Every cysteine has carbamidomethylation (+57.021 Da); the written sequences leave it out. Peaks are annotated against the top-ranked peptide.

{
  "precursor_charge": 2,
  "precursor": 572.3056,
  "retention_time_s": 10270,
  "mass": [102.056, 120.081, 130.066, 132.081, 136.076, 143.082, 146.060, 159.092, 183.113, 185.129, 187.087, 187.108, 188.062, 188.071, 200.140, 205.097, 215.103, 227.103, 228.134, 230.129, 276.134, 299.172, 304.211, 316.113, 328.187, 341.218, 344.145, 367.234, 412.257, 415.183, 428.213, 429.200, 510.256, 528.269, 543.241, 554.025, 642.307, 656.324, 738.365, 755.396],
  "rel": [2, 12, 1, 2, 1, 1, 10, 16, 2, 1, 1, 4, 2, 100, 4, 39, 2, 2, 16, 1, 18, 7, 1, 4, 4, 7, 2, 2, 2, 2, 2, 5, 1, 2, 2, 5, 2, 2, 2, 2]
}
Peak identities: 102.056: immonium E | 159.092: immonium W | 187.087: y1-H2O | 200.140: a2 | 205.097: y1 | 228.134: b2 | 276.134: y2 | 299.172: int NLA | 316.113: int AED | 328.187: int DVL | 341.218: b3 | 344.145: int EDV | 412.257: b4 | 415.183: int AEDV | 428.213: int NLAE | 429.200: int LAED | 656.324: b6 | 738.365: b7-NH3 | 755.396: b7
Match: INLAEDVLAW (very strong)
Molecular formula: C53H82N12O16 | Theoretical neutral mass: 1142.5972 Da | Precursor error: -0.5 ppm | Intensity explained: 46% | Backbone bonds with an ion: 7 of 9 | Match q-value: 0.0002 | Protein's organism: Homo sapiens | Residues the ladder does not order: I1-N2, E5-D6

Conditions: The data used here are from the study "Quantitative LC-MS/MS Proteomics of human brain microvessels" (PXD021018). The origin of the sample is Homo sapiens. The proteins had been digested by trypsin. The spectra come from Q Exactive HF, and fragmentation was by HCD.